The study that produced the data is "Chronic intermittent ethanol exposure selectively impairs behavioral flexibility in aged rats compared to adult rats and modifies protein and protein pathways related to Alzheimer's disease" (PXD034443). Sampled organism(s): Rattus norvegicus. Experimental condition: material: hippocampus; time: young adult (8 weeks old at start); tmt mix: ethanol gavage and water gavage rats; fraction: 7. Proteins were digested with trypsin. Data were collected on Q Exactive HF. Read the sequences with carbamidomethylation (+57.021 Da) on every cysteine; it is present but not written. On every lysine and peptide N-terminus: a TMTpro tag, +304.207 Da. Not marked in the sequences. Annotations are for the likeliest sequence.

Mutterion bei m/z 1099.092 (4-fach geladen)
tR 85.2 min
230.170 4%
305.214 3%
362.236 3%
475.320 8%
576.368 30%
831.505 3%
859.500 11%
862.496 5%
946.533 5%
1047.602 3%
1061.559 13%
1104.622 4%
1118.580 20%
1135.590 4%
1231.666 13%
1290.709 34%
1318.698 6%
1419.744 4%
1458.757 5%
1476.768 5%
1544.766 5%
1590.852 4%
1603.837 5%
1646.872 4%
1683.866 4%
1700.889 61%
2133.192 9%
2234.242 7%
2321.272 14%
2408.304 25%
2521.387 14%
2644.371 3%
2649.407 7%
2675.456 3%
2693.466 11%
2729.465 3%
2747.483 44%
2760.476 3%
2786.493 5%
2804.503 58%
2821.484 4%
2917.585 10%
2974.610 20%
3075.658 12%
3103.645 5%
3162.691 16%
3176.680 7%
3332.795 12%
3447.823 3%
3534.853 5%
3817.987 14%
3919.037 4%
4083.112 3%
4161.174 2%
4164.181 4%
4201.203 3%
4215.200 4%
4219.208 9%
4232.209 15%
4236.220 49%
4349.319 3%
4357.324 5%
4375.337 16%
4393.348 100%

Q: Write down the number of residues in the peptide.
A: 34 residues.

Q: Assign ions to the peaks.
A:
305.21 → cleaved tag
362.24 → b1
475.32 → b2
576.37 → b3
831.51 → a5
859.50 → b5
862.50 → y5
946.53 → b6
1061.56 → b7
1118.58 → b8
1231.67 → b9
1290.71 → y9
1318.70 → b10
1419.74 → b11
1458.76 → b12-18
1476.77 → b12
1603.84 → y12
1646.87 → b14
1683.87 → y13-17
1700.89 → y13
2133.19 → y14
2234.24 → y15
2321.27 → y16
2408.30 → y17
2521.39 → y18
2675.46 → b21-18
2693.47 → b21
2729.47 → y20-18
2747.48 → y20
2786.49 → y21-18
2804.50 → y21
2917.59 → y22
2974.61 → y23
3075.66 → y24
3103.65 → b25
3162.69 → y25
3332.80 → y27
3447.82 → y28
3534.85 → y29
3817.99 → y31
3919.04 → y32
4393.35 → precursor

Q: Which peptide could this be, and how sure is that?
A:
  GITPWSDGLSTGLGPELSSTKPPTDGSQRPQEGK (prob. 99%)

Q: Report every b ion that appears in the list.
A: b1, b2, b3, b5, b6, b7, b8, b9, b10, b11, b12, b14, b21 and b25.

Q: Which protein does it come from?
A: Rab-like protein 6 (Rabl6, A6JT87), residues 517 to 550.